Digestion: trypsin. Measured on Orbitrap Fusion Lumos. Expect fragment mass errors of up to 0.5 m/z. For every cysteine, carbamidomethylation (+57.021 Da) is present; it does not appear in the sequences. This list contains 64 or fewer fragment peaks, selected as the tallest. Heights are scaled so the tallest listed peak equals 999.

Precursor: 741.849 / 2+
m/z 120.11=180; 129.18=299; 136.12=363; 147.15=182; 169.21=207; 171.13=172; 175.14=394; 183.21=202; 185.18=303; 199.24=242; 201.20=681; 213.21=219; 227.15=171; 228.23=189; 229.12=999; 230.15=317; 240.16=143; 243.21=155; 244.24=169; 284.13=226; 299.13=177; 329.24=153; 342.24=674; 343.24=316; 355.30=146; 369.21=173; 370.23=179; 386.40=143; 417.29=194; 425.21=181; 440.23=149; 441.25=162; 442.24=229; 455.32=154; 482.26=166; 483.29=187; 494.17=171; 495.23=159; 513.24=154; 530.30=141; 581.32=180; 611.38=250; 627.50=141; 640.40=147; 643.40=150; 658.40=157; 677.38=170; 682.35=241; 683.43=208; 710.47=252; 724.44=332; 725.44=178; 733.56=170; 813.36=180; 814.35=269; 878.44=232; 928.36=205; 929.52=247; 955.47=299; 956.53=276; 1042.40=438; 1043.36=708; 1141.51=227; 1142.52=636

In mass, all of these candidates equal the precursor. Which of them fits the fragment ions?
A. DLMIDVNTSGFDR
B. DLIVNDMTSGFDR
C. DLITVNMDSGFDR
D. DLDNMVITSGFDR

Option B.

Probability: 0.99
Ion assignments:
229.12: b2
201.20: a2
342.24: b3
1042.40: y9
175.14: y1
682.35: y6
1141.51: y10
928.36: y8
120.11: immonium F
813.36: y7
581.32: y5
494.17: y4
441.25: b4